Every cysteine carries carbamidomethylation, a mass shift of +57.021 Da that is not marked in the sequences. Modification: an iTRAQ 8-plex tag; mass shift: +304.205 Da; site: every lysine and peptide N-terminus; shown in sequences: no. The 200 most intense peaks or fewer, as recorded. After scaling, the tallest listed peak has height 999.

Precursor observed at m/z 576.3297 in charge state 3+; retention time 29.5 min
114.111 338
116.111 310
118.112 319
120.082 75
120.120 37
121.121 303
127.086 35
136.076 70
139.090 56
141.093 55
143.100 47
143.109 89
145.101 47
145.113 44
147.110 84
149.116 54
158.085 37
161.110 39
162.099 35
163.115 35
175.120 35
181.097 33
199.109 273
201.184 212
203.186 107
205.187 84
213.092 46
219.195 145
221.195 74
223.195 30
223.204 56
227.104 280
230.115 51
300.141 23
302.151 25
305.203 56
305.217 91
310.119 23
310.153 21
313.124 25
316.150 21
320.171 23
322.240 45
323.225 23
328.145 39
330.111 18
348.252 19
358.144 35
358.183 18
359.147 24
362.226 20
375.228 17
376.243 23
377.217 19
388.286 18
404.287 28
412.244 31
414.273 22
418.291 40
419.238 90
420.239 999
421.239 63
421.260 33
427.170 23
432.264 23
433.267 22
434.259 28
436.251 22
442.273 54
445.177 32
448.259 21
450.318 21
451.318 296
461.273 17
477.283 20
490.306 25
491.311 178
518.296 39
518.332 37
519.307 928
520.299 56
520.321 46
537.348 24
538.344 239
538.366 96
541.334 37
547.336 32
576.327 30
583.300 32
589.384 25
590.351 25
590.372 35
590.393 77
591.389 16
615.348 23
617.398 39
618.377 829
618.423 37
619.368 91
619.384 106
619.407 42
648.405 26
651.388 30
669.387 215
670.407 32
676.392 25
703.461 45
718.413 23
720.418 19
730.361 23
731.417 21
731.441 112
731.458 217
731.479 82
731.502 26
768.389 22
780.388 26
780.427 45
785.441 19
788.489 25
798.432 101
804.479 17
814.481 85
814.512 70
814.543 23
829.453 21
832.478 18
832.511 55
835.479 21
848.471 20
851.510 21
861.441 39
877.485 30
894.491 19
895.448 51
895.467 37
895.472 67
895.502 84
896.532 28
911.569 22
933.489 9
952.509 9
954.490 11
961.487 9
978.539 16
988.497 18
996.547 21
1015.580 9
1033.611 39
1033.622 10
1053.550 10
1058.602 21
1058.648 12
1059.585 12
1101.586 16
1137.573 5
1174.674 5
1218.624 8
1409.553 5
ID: DVVLTPEMSK
Assignment confidence: 99%
Modifications: only the fixed ones; Formula: C62[13C]14H131N17[15N]2O23S; Calculated monoisotopic mass: 1725.9796 Da; Error: -7.1 ppm; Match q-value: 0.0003; Neutral mass: 1725.967 Da; Residues the ladder does not order: none
Marked peaks:
* 114.111 = tag reporter
* 116.111 = tag reporter
* 118.112 = tag reporter
* 120.120 = tag reporter
* 121.121 = tag reporter
* 181.097 = internal-TP-H2O
* 199.109 = internal-TP
* 227.104 = internal-PE
* 358.144 = internal-PEM
* 420.239 = b1
* 421.239 = b1 M+1
* 445.177 = internal-PEMS
* 451.318 = y1
* 491.311 = a2
* 519.307 = b2
* 538.344 = y2
* 590.372 = a3
* 618.377 = b3
* 619.384 = b3 M+1
* 651.388 = y3-H2O
* 669.387 = y3
* 703.461 = a4
* 731.458 = b4
* 780.427 = y4-H2O
* 798.432 = y4
* 832.511 = b5
* 877.485 = y5-H2O
* 895.472 = y5
* 1058.602 = b7

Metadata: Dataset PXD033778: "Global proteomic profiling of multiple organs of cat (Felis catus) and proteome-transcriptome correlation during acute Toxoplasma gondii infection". Origin (species): Felis catus. Proteins were proteolysed with trypsin. What were the spectra measured on? TripleTOF 5600.